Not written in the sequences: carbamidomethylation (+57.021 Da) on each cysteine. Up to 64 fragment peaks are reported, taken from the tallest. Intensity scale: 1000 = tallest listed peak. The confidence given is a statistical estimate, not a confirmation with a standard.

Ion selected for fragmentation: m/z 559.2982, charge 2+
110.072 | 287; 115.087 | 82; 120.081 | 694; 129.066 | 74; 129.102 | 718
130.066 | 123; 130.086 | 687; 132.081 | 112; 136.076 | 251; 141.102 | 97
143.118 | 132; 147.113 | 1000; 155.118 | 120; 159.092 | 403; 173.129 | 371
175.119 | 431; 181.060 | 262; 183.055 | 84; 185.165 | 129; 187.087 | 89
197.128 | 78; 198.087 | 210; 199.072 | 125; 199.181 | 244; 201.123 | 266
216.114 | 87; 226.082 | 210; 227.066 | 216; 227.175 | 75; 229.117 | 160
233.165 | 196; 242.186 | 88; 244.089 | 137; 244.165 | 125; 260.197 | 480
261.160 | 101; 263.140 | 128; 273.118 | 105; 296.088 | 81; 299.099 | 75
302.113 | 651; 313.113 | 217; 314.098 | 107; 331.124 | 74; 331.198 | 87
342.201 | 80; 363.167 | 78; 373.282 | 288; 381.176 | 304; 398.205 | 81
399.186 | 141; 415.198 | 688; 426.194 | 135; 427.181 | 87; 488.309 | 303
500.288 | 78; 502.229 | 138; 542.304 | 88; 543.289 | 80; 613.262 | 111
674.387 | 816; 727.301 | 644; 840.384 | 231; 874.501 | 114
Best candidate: QDSIWDLIK
Conf.: 0.50
Other candidates: QDSLWDLIK [0.50]
Mass alone cannot separate the I and L versions.
Identified fragments (best match): 129.10 y1-H2O, 130.09 y1-NH3, 147.11 y1, 159.09 Imm-W, 173.13 internal-SI-CO, 199.18 internal-LI-CO, 201.12 internal-SI, 226.08 b2-H2O, 227.07 b2-NH3, 227.18 internal-LI, 229.12 internal-DL, 242.19 y2-H2O, 260.20 y2, 302.11 internal-WD, 313.11 b3-H2O, 314.10 b3-NH3, 331.12 b3, 342.20 internal-DLI, 373.28 y3, 415.20 internal-IWD, 426.19 b4-H2O, 427.18 b4-NH3, 488.31 y4, 502.23 internal-DSIW, 613.26 b5-NH3, 674.39 y5, 727.30 b6-H2O, 840.38 b7-H2O, 874.50 y7

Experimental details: Organisms in this study: Spodoptera frugiperda and Trichoplusia ni. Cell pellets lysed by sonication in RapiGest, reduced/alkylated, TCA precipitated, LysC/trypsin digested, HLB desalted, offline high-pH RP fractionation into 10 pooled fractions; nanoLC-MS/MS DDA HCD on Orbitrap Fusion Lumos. Recorded for this sample: strain: Sf21; material: cells; extract: tryptic peptides, high pH reversed-phase prefractionated; method: MaxQuant Andromeda peak list, HCD FTMS. Digested with trypsin. Multiply charged fragments may be listed at their singly charged m/z, since the data were charge-deconvoluted.